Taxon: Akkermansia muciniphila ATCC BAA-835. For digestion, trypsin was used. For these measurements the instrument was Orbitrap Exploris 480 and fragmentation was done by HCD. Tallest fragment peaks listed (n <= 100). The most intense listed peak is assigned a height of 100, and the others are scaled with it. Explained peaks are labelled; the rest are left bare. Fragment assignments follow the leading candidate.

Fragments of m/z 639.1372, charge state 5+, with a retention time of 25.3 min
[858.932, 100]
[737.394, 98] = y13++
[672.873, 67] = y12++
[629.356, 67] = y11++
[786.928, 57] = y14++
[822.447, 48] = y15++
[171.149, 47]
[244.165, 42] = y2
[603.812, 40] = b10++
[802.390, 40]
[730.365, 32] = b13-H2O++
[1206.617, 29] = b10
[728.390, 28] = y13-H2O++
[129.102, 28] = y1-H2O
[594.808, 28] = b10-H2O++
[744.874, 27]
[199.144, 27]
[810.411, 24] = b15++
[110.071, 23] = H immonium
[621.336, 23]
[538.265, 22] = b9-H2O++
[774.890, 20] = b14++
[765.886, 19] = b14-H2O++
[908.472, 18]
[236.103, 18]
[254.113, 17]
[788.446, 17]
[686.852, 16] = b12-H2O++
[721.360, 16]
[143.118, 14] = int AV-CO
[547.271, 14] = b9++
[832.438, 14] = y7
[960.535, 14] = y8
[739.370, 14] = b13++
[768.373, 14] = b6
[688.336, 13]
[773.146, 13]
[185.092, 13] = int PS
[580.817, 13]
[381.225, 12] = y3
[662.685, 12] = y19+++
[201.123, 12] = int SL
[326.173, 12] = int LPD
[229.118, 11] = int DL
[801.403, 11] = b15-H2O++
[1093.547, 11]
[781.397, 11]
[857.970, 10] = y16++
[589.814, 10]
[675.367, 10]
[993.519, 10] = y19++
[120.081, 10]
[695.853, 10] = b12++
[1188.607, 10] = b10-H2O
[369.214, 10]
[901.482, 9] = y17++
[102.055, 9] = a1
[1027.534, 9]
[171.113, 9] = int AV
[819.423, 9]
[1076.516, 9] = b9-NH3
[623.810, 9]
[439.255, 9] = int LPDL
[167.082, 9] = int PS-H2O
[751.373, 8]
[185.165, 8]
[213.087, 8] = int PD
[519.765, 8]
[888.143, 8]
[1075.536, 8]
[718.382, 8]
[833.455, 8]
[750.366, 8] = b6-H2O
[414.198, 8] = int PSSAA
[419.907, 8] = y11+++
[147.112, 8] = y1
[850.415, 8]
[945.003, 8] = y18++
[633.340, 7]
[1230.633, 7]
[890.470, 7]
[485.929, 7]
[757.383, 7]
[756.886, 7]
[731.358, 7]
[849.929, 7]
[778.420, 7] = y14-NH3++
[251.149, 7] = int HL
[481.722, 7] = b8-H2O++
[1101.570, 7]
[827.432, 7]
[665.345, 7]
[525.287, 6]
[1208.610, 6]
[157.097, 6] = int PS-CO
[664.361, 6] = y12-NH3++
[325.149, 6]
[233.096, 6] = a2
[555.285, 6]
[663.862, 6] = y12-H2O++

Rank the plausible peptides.
EMKEHLPDLLPSSAAVESPSLKNSLHHPK (99%)

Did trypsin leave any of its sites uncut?
2 altogether: after K3 and K22.

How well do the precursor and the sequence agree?
Calculation gives m/z 639.1362, hence an error of +1.6 ppm.